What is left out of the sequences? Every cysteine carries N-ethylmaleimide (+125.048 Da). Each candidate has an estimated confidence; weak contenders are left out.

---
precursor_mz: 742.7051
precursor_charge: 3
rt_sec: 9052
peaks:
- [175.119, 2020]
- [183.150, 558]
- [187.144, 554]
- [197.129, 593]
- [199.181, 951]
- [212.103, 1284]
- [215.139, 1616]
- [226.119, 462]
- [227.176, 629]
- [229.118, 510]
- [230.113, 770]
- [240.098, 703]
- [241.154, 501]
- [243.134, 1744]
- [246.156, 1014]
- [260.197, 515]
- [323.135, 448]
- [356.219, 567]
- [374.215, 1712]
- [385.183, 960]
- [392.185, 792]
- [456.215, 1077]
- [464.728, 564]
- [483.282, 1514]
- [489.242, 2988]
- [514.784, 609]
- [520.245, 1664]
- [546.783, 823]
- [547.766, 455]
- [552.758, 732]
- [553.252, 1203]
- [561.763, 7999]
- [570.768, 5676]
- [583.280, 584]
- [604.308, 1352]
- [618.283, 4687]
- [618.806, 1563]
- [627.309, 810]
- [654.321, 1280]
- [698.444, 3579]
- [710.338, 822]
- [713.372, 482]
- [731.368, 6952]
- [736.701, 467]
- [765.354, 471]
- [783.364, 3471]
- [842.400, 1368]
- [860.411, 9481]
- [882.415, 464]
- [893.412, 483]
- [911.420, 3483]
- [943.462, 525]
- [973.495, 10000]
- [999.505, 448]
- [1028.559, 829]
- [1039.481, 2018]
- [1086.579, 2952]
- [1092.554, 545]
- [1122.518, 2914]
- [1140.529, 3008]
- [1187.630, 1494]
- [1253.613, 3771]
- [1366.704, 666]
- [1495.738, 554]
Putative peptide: (ac)-EGRPTAEQQTLIELEDQAR
ID confidence: 0.55
Neutral mass: 2225.093 Da
Marked peaks:
y1: 175.119
TL-28 internal: 187.144
TL-18 internal: 197.129
LI-28 internal: 199.181
QT-18 internal: 212.103
TL internal: 215.139
LI internal: 227.176
QT internal: 230.113
IE internal: 243.134
y2: 246.156
LIE internal: 356.219
y3: 374.215
b3: 385.183
b7^2+: 392.185
b8^2+: 456.215
y4: 489.242
b9^2+: 520.245
b10-18^2+: 561.763
b10^2+: 570.768
b5: 583.280
y5: 618.283
b11^2+: 627.309
b6: 654.321
y12-18^2+: 713.372
y6: 731.368
precursor-18^3+: 736.701
b7-18: 765.354
b7: 783.364
y7-18: 842.400
y7: 860.411
b8-18: 893.412
b8: 911.420
y8: 973.495
b9: 1039.481
y9: 1086.579
b10-18: 1122.518
b10: 1140.529
y10: 1187.630
b11: 1253.613
b12: 1366.704
b13: 1495.738

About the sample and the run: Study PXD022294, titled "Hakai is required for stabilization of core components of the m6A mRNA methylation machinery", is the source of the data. In terms of species, the sample is from Drosophila melanogaster. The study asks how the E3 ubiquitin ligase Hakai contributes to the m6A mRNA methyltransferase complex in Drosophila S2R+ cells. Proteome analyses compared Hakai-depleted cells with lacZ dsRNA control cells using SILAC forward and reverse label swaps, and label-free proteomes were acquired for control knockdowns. Experimental condition: strain: S2R+; material: cells; genotype: control knockdown (lacZ dsRNA). Digestion protease: trypsin. The instrument was Q Exactive Plus, and the fragmentation method was HCD.